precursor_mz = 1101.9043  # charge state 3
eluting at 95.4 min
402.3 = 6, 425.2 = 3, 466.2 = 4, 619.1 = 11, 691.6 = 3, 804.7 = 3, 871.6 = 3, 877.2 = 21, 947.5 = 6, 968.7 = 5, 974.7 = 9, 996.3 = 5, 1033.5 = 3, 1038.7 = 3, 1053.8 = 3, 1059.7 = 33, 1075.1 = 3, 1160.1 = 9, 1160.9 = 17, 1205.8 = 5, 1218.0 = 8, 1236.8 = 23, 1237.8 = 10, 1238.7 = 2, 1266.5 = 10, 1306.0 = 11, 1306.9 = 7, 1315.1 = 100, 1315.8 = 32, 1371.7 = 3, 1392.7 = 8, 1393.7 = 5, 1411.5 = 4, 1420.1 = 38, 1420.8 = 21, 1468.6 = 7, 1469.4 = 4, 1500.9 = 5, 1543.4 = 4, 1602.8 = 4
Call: [Acetyl]-M[Oxidation]EM[Oxidation]PLPPDDQELRNVIDK[iTRAQ8plex]LAQFVAR
Estimated confidence: high
Monoisotopic mass: 3302.6946 Da; Precursor error: -1.1 ppm; Bond coverage: 9 of 24; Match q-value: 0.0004; Protein: Calcium homeostasis endoplasmic reticulum protein (Cherp, D3ZAX5); Residues: 1-25
Fragment annotation: 691.6 [y6] | 1236.8 [y8] | 619.1 [y8++] | 1038.7 [y15++] | 1160.1 [y17++] | 1218.0 [y18++] | 1266.5 [y19++] | 1315.1 [y20++] | 877.2 [y20+++] | 1371.7 [y21++] | 1420.1 [y22++] | 466.2 [b3] | 1306.0 [y20-H2O++] | 1237.8 [y8 iso1]

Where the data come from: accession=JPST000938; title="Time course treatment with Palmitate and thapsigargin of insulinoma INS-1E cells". Sampled organism(s): Rattus rattus. Recorded for this sample: material: INS-1E insulinoma cells; strain: INS-1E. Proteins were digested with trypsin. MS instrument: LTQ Orbitrap Velos | fragmentation: CID. Low-resolution MS/MS; allow 0.5 m/z on fragment masses.